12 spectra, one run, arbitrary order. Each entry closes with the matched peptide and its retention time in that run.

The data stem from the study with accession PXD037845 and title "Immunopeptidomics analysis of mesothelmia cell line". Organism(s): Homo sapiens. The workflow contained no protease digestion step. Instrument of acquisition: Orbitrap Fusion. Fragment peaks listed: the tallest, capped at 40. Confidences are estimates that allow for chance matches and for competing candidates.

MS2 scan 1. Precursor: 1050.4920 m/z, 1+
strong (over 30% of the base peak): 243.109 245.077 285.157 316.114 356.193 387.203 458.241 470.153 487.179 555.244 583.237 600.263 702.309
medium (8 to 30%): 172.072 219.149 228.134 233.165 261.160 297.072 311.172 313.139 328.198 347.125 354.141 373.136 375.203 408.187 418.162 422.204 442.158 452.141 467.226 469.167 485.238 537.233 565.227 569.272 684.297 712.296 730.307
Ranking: {"DEAGNLFVW": 0.99}
Peak labels: int(AGN) at 243.109; b2 at 245.077; int(GNL) at 285.157; b3 at 316.114; int(AGNL) at 356.193; b4 at 373.136; int(NLF) at 375.203; b5-H2O at 469.167; b5-NH3 at 470.153; b5 at 487.179; b6-NH3 at 583.237; b6 at 600.263; b7-NH3 at 730.307
RT (min): 110.2

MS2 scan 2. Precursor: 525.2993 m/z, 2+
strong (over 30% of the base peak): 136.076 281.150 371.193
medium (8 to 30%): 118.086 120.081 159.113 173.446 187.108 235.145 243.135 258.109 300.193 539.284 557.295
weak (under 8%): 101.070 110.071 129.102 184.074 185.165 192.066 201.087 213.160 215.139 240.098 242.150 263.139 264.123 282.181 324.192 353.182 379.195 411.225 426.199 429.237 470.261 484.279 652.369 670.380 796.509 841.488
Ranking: {"SVIEQIVYV": 0.99}
Peak labels: Q immonium at 101.070; y1 at 118.086; Y immonium at 136.076; a2 at 159.113; int(VI-CO) at 185.165; b2 at 187.108; int(VI) at 213.160; int(IE-CO) at 215.139; int(EQ-H2O) at 240.098; int(QI) at 242.150; int(IE) at 243.135; int(EQ) at 258.109; y2-H2O at 263.139; y2 at 281.150; b3-H2O at 282.181; b3 at 300.193; int(IEQ-H2O) at 353.182; int(IEQ) at 371.193; b4-H2O at 411.225; b4 at 429.237; int(VIEQ) at 470.261; int(IEQI) at 484.279; b5-H2O at 539.284; b5 at 557.295; b6-H2O at 652.369; b6 at 670.380
RT (min): 86.6

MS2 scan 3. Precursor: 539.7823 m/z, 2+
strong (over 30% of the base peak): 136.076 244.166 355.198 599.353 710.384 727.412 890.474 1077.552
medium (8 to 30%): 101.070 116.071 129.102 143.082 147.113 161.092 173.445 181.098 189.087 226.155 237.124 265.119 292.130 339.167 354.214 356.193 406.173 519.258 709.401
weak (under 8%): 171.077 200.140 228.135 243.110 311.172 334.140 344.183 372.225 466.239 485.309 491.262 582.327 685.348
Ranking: {"STYQNIQPK": 0.99}
Peak labels: Q immonium at 101.070; y1-H2O at 129.102; Y immonium at 136.076; y1 at 147.113; a2 at 161.092; b2-H2O at 171.077; b2 at 189.087; int(NI-CO) at 200.140; y2-H2O at 226.155; int(NI) at 228.135; int(TY-CO) at 237.124; int(QN) at 243.110; y2 at 244.166; int(TY) at 265.119; int(YQ) at 292.130; b3-H2O at 334.140; y3-H2O at 354.214; y3-NH3 at 355.198; int(QNI) at 356.193; y3 at 372.225; int(YQN) at 406.173; y4 at 485.309; int(YQNI) at 519.258; y5-NH3 at 582.327; y5 at 599.353; y6-NH3 at 710.384; y6 at 727.412; y7 at 890.474
RT (min): 25.3

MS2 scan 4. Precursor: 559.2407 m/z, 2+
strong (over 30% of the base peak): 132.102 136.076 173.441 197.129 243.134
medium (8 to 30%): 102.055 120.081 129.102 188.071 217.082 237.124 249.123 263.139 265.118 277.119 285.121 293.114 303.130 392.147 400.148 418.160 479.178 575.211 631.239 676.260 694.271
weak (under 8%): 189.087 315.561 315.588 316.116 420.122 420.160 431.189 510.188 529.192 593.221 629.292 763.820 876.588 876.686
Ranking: {"FEDSNTYEI": 0.99}
Peak labels: E immonium at 102.055; F immonium at 120.081; y1 at 132.102; Y immonium at 136.076; int(TY-CO) at 237.124; y2-H2O at 243.134; a2 at 249.123; int(TY) at 265.118; b2 at 277.119; int(SNT-H2O) at 285.121; int(YE) at 293.114; int(SNT) at 303.130; b3 at 392.147; int(DSNT) at 418.160; b4 at 479.178; b5-H2O at 575.211; b5 at 593.221; b6-H2O at 676.260; b6 at 694.271
RT (min): 61.7

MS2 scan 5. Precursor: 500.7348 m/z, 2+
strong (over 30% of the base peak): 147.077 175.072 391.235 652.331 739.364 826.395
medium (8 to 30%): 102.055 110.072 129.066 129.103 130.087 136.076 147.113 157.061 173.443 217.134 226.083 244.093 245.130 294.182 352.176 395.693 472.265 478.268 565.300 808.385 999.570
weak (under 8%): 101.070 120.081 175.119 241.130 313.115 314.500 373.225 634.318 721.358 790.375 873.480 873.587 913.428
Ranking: {"SSSSSSSPFK": 0.99}
Peak labels: F immonium at 120.081; y1-H2O at 129.103; y1-NH3 at 130.087; a2 at 147.077; y1 at 147.113; b2-H2O at 157.061; b2 at 175.072; int(PF-CO) at 217.134; b3-H2O at 244.093; int(PF) at 245.130; y2 at 294.182; y3-H2O at 373.225; y3 at 391.235; y4 at 478.268; y5 at 565.300; y6-H2O at 634.318; y6 at 652.331; y7-H2O at 721.358; y7 at 739.364; y8-H2O at 808.385; y8 at 826.395; y9 at 913.428
RT (min): 22.9

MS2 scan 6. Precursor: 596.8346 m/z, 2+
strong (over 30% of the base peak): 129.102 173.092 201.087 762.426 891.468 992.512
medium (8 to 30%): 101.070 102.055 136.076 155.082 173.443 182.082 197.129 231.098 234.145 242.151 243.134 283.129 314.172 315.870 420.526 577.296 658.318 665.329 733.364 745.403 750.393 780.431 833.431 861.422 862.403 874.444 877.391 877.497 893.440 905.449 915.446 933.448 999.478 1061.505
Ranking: {"AELVKLQQTY": 0.99}
Peak labels: Q immonium at 101.070; E immonium at 102.055; Y immonium at 136.076; a2 at 173.092; y1 at 182.082; b2 at 201.087; y2 at 283.129; b3 at 314.172; y6 at 780.431
Probable second peptide in the scan: AETEARFGAQL, charge 2, m/z 596.80; its peaks: b6 at 658.318; y7 at 762.426; b8 at 862.403; y8 at 891.468; b9 at 933.448; b10 at 1061.505
RT (min): 51.4

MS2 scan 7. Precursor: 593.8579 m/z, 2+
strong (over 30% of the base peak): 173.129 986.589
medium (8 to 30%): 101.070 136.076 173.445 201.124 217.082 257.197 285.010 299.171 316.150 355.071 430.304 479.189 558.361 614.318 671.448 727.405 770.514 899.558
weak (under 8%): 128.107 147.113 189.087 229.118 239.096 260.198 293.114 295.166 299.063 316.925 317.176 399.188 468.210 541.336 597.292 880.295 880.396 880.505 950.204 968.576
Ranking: {"TVSEVIQGLLK": 0.99}
Peak labels: Q immonium at 101.070; y1 at 147.113; a2 at 173.129; int(SE-CO) at 189.087; b2 at 201.124; int(SE) at 217.082; int(EV) at 229.118; y2 at 260.198; int(IQG) at 299.171; int(VSE) at 316.150; b4-H2O at 399.188; y4 at 430.304; y5-NH3 at 541.336; y5 at 558.361; y6 at 671.448; y7 at 770.514; y8 at 899.558; y9-H2O at 968.576; y9 at 986.589
RT (min): 86.4

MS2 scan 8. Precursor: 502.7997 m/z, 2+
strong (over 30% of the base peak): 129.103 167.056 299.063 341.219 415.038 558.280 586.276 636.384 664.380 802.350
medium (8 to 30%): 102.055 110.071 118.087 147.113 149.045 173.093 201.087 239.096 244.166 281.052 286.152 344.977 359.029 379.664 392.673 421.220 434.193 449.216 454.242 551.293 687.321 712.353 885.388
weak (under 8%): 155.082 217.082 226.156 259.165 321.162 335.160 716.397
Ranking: {"RAPEPLPPK": 0.99}
Peak labels: E immonium at 102.055; y1-H2O at 129.103; y1 at 147.113; y2-H2O at 226.156; y2 at 244.166; y3 at 341.219; b4 at 454.242; b5 at 551.293; a6 at 636.384; b6 at 664.380
RT (min): 25.5

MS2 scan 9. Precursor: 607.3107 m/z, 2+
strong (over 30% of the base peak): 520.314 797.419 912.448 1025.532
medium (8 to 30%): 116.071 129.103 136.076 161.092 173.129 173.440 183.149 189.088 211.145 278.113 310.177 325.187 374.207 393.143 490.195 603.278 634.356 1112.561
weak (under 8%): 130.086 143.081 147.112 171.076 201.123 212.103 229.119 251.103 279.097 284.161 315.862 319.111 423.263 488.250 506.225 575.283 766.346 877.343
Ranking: {"TSIDYNPLYK": 0.99}
Peak labels: y1-H2O at 129.103; y1-NH3 at 130.086; Y immonium at 136.076; y1 at 147.112; a2 at 161.092; b2-H2O at 171.076; int(SI-CO) at 173.129; int(PL-CO) at 183.149; b2 at 189.088; int(SI) at 201.123; int(PL) at 211.145; int(NP) at 212.103; int(ID) at 229.119; int(DY-CO) at 251.103; int(YN) at 278.113; int(DY) at 279.097; b3-H2O at 284.161; y2 at 310.177; int(NPL) at 325.187; int(PLY) at 374.207; int(DYN) at 393.143; y3 at 423.263; int(YNPL) at 488.250; int(DYNP) at 490.195; int(IDYN) at 506.225; y4 at 520.314; y5 at 634.356; y6 at 797.419; y7 at 912.448; y8 at 1025.532; y9 at 1112.561
RT (min): 51.8

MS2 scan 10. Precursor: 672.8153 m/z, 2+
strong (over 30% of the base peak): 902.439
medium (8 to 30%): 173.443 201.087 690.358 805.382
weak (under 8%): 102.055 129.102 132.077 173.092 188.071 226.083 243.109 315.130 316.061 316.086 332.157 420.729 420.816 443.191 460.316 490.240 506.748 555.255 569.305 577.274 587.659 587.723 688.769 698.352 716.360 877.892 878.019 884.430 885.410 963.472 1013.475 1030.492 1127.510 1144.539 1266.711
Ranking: {"AENQPDLSREW": 0.99}
Peak labels: E immonium at 102.055; a2 at 173.092; b2 at 201.087; int(NQ) at 243.109; b3 at 315.130; b4 at 443.191; y3 at 490.240; y8-H2O(2+) at 506.748; int(PDLSR) at 569.305; y4 at 577.274; y5 at 690.358; int(PDLSRE) at 698.352; y6 at 805.382; y7-H2O at 884.430; y7-NH3 at 885.410; y7 at 902.439; y8-NH3 at 1013.475; y8 at 1030.492; y9-NH3 at 1127.510; y9 at 1144.539
RT (min): 49.2

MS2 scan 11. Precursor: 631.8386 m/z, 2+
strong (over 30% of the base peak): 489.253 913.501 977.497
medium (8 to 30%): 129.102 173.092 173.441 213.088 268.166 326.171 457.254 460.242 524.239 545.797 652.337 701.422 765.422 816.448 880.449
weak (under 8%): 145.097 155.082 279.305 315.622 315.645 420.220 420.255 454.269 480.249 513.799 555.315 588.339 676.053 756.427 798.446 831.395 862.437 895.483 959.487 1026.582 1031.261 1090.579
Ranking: {"ATLPDLKTM[+15.9949]EK": 0.99}
Peak labels: y1-H2O at 129.102; a2 at 145.097; b2-H2O at 155.082; b2 at 173.092; int(PD) at 213.088; b3-H2O at 268.166; int(LPD) at 326.171; int(PDLK) at 454.269; y8-CH4SO(2+) at 457.254; y4-CH4SO at 460.242; b5-H2O at 480.249; y8(2+) at 489.253; y9-CH4SO(2+) at 513.799; y4 at 524.239; y9(2+) at 545.797; int(PDLKT) at 555.315; y5-CH4SO at 588.339; y5 at 652.337; y6-CH4SO at 701.422; y6 at 765.422; y7-CH4SO at 816.448; y7-H2O at 862.437; y7 at 880.449; y8-CH4SO at 913.501; y8-H2O at 959.487; y8 at 977.497; y9-CH4SO at 1026.582; y9 at 1090.579
RT (min): 31.6

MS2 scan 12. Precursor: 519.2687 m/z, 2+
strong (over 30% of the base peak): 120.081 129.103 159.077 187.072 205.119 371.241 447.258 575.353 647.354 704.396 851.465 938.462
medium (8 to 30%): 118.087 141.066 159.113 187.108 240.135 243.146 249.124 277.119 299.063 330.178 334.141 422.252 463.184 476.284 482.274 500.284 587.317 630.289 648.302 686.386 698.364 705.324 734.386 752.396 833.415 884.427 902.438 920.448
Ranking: {"GEFEKGGKSV": 0.99}
Peak labels: y1 at 118.087; F immonium at 120.081; a2 at 159.077; b2 at 187.072; y2-H2O at 187.108; y2 at 205.119; int(KGG) at 243.146; int(EF-CO) at 249.124; int(EF) at 277.119; int(GGKS) at 330.178; b3 at 334.141; int(KGGK) at 371.241; y5 at 447.258; b4 at 463.184; y6 at 575.353; b6-H2O at 630.289; b6 at 648.302; y7-H2O at 686.386; y7 at 704.396; b7 at 705.324; b8 at 833.415; y8 at 851.465; b9-H2O at 902.438; b9 at 920.448
RT (min): 21.5